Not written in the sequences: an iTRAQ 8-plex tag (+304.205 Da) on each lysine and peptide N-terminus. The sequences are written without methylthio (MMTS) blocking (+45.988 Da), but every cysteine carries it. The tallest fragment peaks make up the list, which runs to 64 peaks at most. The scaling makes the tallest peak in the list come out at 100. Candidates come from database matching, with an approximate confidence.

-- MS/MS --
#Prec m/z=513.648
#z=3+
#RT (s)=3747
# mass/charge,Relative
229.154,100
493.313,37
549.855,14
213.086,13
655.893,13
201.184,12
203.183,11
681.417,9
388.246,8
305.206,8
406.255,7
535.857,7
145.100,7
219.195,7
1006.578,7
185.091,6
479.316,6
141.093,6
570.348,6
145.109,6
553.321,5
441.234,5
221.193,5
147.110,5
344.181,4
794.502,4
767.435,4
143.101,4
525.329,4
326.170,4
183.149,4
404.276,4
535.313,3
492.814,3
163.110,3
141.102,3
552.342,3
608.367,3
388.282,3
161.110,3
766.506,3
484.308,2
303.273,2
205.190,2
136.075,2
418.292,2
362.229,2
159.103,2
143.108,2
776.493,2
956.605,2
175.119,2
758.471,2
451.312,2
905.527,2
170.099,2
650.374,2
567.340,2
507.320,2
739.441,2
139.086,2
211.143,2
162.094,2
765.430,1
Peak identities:
229.154 → y2
344.181 → y3
441.234 → y4
567.340 → y7²⁺
406.255 → b1
553.321 → b2
493.313 → b3²⁺
549.855 → b4²⁺
655.893 → b6²⁺
211.143 → y2-H2O
326.170 → y3-H2O
535.313 → b2-H2O
484.308 → b3-H2O²⁺
525.329 → a2
185.091 → int PD-CO
213.086 → int PD
Peptide call: TFKLPDPL
Est. probability: 90%
Other possibilities: none close
Modified residues: only the fixed ones
Elemental formula: C59[13C]14H119N15[15N]2O18
Calculated monoisotopic mass: 1537.9329 Da
Backbone bonds with an ion: 6 of 7
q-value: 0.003
Specificity: one end was not made by the enzyme

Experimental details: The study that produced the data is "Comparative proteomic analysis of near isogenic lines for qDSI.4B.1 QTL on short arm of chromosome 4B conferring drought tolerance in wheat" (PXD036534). This sample is of Triticum aestivum origin. Sample details: strain: near-isogenic line pair qDSI.4B.1-8; material: flag leaf; time: 7 days after anthesis; fraction: 8. Proteins were subjected to digestion with trypsin. Spectra were acquired on Q Exactive HF.